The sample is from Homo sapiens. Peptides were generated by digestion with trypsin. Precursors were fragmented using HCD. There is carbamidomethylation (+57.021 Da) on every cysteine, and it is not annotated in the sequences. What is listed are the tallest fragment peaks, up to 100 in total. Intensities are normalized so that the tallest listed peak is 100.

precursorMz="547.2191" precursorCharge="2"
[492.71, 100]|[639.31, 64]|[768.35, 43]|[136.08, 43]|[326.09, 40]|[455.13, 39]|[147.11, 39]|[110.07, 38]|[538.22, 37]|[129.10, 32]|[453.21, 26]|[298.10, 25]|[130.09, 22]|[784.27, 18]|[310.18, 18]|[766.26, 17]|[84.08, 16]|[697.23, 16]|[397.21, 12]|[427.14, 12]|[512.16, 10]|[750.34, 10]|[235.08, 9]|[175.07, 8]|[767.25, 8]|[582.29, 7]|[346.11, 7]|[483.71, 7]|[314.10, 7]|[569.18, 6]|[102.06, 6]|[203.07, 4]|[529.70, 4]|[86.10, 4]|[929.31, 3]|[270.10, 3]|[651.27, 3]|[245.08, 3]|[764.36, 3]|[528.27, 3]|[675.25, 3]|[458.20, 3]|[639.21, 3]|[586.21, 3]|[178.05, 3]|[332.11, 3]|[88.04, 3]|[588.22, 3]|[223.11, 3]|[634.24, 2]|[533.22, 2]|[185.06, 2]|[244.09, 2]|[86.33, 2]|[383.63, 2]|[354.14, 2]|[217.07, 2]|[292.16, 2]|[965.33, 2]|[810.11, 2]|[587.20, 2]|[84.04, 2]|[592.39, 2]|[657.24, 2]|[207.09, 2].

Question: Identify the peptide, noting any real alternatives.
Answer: [+27.9949]-CHEGGQSYK
Chance of being right: 90%
Other candidates: none

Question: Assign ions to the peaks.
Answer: 84.04 E-H2O immonium; 84.08 K-NH3 immonium; 102.06 E immonium; 110.07 H immonium; 129.10 y1-H2O; 130.09 y1-NH3; 136.08 Y immonium; 147.11 y1; 244.09 int EGG; 298.10 a2; 310.18 y2; 326.09 b2; 383.63 b7-H2O++; 397.21 y3; 427.14 a3; 453.21 y8++; 455.13 b3; 512.16 b4; 538.22 parent-H2O++; 569.18 b5; 582.29 y5; 639.31 y6; 697.23 b6; 750.34 y7-H2O; 766.26 b7-H2O; 768.35 y7; 784.27 b7; 929.31 b8-H2O

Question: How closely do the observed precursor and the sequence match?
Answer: The calculated m/z equals 547.2220; accordingly, the error equals -5.3 ppm.